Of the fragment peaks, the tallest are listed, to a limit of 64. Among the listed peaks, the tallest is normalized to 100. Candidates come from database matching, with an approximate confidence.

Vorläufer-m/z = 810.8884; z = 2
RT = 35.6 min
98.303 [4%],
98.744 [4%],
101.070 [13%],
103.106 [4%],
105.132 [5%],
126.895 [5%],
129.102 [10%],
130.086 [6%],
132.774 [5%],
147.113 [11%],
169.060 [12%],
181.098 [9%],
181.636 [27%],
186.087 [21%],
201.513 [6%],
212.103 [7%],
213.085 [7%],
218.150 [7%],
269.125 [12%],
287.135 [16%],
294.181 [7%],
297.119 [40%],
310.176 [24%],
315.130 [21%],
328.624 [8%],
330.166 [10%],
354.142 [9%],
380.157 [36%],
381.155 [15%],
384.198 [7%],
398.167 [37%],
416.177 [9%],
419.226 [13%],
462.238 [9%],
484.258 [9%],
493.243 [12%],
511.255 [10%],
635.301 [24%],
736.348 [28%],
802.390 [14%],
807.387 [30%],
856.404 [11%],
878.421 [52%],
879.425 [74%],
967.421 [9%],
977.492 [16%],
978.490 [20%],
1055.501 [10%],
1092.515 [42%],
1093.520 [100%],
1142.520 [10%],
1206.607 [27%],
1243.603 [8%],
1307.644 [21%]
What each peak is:
ion	m/z
y9+	878.421
y11+	1092.515
b3-H2O+	297.119
b4-H2O+	398.167
y8+	807.387
y7+	736.348
y6+	635.301
int. GQ	186.087
b3+	315.130
y10+	977.492
a3+	287.135
imm Q	101.070
y4+	419.226
b2-H2O+	169.060
y1+	147.113
y1-H2O+	129.102
int. TID	330.166
b11-H2O+	1055.501
b5-H2O+	511.255
b4+	416.177
y2+	218.150
y1-NH3+	130.086
Possible identities:
1) EGQTIDVAATSESNAK: 99%
Modifications: none; Theoretical neutral mass: 1619.7639 Da; Error: -1.0 ppm; Explained intensity: 46%; Bond coverage: 11 of 15; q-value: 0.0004; Neutral mass: 1619.762 Da; Residues the ladder does not order: E1-Q3, S11-E12, S13-N14

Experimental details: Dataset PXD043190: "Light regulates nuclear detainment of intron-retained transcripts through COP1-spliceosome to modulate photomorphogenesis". Source species: Arabidopsis thaliana. Sample details: genotype: DCS3 overexpression (HA tag); treatment: immunoprecipitation bait DCS3 (HA tag). For digestion, trypsin was used. The fragmentation method was HCD, and the measurements were made on Orbitrap Fusion.